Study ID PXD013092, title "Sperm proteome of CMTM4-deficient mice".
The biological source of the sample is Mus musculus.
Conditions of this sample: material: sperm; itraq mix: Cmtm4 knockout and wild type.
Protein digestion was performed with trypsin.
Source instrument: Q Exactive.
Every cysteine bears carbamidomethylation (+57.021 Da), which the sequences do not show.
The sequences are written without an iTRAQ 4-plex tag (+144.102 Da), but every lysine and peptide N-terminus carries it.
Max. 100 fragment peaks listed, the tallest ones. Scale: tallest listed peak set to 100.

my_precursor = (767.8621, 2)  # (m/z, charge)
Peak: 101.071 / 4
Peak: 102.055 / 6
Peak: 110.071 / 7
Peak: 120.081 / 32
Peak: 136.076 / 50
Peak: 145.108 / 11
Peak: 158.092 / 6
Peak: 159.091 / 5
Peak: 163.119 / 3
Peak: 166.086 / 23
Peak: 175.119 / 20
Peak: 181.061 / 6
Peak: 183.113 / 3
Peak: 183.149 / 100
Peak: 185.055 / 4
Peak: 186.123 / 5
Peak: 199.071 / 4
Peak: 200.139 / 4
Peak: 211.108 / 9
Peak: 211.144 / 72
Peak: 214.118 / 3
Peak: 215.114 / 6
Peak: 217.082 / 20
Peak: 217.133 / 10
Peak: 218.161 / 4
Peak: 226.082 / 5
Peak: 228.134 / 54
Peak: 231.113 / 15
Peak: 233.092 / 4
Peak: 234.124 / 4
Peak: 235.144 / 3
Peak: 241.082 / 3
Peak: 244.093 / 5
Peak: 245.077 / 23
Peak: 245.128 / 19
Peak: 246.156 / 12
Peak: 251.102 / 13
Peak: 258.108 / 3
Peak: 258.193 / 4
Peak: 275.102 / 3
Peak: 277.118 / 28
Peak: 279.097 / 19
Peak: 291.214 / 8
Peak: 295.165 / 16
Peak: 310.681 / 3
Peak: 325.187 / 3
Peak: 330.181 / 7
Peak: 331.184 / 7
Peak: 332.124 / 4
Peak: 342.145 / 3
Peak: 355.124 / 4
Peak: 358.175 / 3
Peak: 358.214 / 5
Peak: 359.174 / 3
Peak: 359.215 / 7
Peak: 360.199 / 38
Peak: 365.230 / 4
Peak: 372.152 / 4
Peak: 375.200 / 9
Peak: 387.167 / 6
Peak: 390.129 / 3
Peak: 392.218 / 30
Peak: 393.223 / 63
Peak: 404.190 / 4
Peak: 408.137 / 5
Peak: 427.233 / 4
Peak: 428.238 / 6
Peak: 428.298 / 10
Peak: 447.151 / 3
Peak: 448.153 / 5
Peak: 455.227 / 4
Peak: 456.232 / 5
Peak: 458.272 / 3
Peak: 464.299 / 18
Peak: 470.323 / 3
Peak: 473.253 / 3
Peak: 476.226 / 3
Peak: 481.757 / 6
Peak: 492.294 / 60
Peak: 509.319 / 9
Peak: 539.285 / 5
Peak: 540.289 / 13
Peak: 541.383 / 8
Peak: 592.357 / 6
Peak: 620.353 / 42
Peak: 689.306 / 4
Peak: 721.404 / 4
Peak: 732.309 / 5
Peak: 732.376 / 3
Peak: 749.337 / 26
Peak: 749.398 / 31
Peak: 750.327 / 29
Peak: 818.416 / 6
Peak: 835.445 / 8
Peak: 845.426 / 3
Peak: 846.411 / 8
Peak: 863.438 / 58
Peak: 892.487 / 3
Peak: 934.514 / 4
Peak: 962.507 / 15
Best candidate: TFVQENVYDEF (confident, 99%)
PTMs: only the fixed ones; Molecular formula: C68[13C]3H99N14[15N]O23; Calculated monoisotopic mass: 1533.7109 Da; Precursor mass error: -0.8 ppm; Intensity explained: 40%; Bonds covered: 8 of 10; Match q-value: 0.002; Organism: Mus musculus; Neutral mass: 1533.710 Da; Termini: one end was not made by the enzyme
Annotated peaks: 101.071 = immonium Q, 102.055 = immonium E, 120.081 = immonium F, 136.076 = immonium Y, 145.108 = tag ion, 166.086 = y1, 218.161 = a1, 246.156 = b1, 277.118 = y2-H2O, 365.230 = a2, 372.152 = int(QEN), 375.200 = int(FVQ), 390.129 = int(YDE-H2O), 393.223 = b2, 408.137 = int(YDE), 464.299 = a3, 492.294 = b3, 592.357 = a4, 620.353 = b4, 721.404 = a5, 749.398 = b5, 835.445 = a6, 845.426 = b6-H2O, 846.411 = b6-NH3, 863.438 = b6, 934.514 = a7, 962.507 = b7